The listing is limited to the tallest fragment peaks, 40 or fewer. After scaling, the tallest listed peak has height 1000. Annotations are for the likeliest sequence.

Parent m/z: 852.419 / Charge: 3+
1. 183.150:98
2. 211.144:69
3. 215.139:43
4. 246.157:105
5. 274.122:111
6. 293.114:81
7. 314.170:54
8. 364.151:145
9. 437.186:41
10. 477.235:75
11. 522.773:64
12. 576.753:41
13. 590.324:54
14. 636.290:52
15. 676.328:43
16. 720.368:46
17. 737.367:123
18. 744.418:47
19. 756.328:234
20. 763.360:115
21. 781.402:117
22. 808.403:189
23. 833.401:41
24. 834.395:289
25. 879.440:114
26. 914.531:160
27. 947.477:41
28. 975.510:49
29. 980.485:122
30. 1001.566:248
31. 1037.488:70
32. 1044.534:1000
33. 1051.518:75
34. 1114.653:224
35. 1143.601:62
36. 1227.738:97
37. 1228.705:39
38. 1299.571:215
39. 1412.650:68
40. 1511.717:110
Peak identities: y2 at 246.157, y6 at 676.328, y7 at 763.360, y8 at 834.395, y9 at 947.477, y10 at 1044.534, y10++ at 522.773, y11 at 1143.601, b6 at 756.328, b10++ at 576.753, b11 at 1299.571, b12 at 1412.650, b13 at 1511.717, internal IP-CO at 183.150, internal IP at 211.144
Shortlist: {"FNDEHIPDSPFIVPIASLSDDAR": "90%"}
PTMs: none
Elemental formula: C114H171N29O38
Theoretical neutral mass: 2554.2340 Da
Intensity explained: 51%
Backbone bonds with an ion: 10 of 22
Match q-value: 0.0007
Source protein: Filamin-C isoform X1 (flncb, A0AC58J9J5)
Residues: 2436-2458
Organism: Danio rerio
Precursor neutral mass: 2554.235 Da
Order taken from the database: F1-I6, P7-P10, L18-D21, A22-R23

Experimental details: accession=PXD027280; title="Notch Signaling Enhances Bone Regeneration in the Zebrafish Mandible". Organism(s): Danio rerio. Sample details: material: regenerating mandible tissue. The protein sample was treated with trypsin for digestion. Data were collected on Q Exactive HF. Charge deconvolution was applied to those fragments whose charge was readable.